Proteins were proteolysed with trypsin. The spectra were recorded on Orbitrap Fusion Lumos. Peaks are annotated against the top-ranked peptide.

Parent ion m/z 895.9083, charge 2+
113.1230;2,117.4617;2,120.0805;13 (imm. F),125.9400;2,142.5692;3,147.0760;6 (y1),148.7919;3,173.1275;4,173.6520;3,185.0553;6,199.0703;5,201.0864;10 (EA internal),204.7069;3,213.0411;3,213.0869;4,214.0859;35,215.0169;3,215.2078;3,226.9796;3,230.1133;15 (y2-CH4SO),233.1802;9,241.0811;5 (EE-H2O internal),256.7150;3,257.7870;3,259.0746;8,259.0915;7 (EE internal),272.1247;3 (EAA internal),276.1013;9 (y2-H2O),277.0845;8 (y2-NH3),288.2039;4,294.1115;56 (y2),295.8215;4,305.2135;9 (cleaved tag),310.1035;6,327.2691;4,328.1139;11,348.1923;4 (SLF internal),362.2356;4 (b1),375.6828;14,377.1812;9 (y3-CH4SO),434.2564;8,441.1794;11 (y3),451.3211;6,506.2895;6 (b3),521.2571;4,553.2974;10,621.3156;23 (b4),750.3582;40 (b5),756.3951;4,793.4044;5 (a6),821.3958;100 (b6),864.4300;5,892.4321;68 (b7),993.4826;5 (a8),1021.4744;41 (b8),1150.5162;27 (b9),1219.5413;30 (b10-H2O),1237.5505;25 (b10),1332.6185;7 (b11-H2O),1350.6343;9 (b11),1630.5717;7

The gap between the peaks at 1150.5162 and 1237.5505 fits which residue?
Gap 87.0343: serine (S), residue mass 87.0320.

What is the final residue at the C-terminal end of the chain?
Q, that is, glutamine.

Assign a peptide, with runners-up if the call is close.
1. [TMTpro]-GGSDEAAEESLFM[Oxidation]Q | high